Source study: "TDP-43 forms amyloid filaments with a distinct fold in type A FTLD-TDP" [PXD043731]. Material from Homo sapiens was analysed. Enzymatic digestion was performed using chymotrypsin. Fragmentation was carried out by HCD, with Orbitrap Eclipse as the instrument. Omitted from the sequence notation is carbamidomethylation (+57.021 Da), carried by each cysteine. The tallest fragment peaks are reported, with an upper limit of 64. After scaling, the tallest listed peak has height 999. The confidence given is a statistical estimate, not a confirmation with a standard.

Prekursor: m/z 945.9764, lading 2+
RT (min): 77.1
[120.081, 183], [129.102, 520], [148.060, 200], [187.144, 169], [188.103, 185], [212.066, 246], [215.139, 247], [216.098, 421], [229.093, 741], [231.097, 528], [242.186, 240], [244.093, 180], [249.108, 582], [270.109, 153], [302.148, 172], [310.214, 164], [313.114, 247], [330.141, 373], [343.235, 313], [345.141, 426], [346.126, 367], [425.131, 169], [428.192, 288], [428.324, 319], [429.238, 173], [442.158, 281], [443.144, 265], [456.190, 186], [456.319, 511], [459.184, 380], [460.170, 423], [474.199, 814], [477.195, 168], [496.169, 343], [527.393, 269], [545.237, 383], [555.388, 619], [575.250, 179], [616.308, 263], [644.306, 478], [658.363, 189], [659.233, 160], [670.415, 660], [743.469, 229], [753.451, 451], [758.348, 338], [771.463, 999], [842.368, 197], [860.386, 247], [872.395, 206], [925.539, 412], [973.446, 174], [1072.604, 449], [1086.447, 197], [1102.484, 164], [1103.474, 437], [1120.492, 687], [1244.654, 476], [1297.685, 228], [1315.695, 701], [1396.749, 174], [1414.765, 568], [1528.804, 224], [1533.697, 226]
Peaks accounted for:
148.060,y1
249.108,y2
477.195,y4
1120.492,y11
242.186,b2
343.235,b3
456.319,b4
555.388,b5
670.415,b6
771.463,b7
925.539,b9
1072.604,b10
1244.654,b12
1315.695,b13
1414.765,b14
1528.804,b15
231.097,y2-H2O
345.141,y3-H2O
346.126,y3-NH3
459.184,y4-H2O
460.170,y4-NH3
1102.484,y11-H2O
1103.474,y11-NH3
753.451,b7-H2O
1297.685,b13-H2O
1396.749,b14-H2O
428.324,a4
527.393,a5
743.469,a7
187.144,int. LT-CO
188.103,int. NT-CO
215.139,int. LT
216.098,int. NT
229.093,int. NN
244.093,int. GDA
302.148,int. PGF
330.141,int. NNT
429.238,int. TIVD
474.199,int. PGFGD
545.237,int. PGFGDA
120.081,immonium F
Interpretation: KLTIVDTPGFGDAVNNTE
Certainty: 99%
Lower-ranked matches: none
Molecular formula: C82H131N21O30
Monoisotopic mass: 1889.9371 Da
Protein: Septin-5 (SEPTIN5, Q99719)
Location: 103-120
Protein's organism: Homo sapiens
Measured neutral mass: 1889.938 Da
Order not shown by the fragments: K1-L2, P8-G9, G11-D12